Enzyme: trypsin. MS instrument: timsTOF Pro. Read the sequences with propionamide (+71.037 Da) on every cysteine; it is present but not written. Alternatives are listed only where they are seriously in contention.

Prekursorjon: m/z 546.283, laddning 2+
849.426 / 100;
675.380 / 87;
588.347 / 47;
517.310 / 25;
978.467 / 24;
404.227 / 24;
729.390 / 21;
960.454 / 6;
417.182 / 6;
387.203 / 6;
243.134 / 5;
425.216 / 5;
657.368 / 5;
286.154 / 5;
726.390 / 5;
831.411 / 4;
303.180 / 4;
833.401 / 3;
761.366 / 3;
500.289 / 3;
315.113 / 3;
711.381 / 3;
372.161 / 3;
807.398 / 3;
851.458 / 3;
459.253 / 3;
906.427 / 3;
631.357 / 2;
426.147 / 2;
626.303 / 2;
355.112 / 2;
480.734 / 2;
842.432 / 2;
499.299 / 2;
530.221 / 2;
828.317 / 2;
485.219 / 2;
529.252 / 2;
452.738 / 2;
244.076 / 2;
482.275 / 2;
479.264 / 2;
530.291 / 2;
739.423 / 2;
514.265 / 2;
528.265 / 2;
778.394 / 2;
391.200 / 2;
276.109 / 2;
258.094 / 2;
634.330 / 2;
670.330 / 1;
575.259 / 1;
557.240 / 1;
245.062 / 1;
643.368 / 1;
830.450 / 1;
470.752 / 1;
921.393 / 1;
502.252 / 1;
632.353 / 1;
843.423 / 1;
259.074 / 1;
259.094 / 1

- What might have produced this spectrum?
    LECSALTQR	99%

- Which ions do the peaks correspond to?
  849.426 [y7]; 675.380 [y6]; 588.347 [y5]; 517.310 [y4]; 978.467 [y8]; 404.227 [y3]; 960.454 [y8-H2O]; 417.182 [b3]; 387.203 [y3-NH3]; 243.134 [b2]; 425.216 [y7^2+]; 657.368 [y6-H2O]; 286.154 [y2-NH3]; 831.411 [y7-H2O]; 303.180 [y2]; 480.734 [y8-H2O^2+]; 499.299 [y4-H2O]; 670.330 [b6-H2O]; 557.240 [b5-H2O]

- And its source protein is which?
  Ras-related C3 botulinum toxin substrate 1 (RAC1, P63000), residues 155 to 163; the same sequence is also encoded elsewhere (other genes: 2).

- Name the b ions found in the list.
  b2 and b3.

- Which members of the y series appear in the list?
  y2, y3, y4, y5, y6, y7 and y8.